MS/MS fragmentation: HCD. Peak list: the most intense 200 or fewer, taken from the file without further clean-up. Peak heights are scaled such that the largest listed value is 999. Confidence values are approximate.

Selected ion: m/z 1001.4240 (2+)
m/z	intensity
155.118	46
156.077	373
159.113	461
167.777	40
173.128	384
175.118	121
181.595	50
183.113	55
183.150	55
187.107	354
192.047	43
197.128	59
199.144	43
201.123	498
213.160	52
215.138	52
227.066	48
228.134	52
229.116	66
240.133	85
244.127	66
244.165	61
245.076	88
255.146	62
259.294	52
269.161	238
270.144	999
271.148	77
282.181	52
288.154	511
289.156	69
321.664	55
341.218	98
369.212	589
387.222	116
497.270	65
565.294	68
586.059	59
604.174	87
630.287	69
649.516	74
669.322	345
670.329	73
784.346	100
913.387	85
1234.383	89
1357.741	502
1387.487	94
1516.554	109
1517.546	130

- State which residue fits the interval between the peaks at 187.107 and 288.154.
  Taking the difference yields 101.047, in agreement with threonine (T), residue mass 101.048.

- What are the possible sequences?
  {"SVTVVEDDEDEDGDDLLH": "99%"}

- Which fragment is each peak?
  y1 156.077, a2 159.113, internal VT-CO 173.128, internal VT-H2O 183.113, b2 187.107, internal VV 199.144, internal VT 201.123, internal ED-H2O 227.066, internal VE 229.116, internal ED 245.076, y2 269.161, b3-H2O 270.144, b3-H2O iso1 271.148, b3 288.154, b3 iso1 289.156, b4-H2O 369.212, b4 387.222, y4 497.270, y6 669.322, y6 iso1 670.329, y7 784.346, y8 913.387, y13 1516.554, y13 iso1 1517.546

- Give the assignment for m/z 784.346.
  The annotation at m/z 784.346 is y7, which stands for the last 7 residues (DGDDLLH), charge 1+.

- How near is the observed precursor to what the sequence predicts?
  Calculated m/z 1001.4240 implies an error of 0.0 ppm.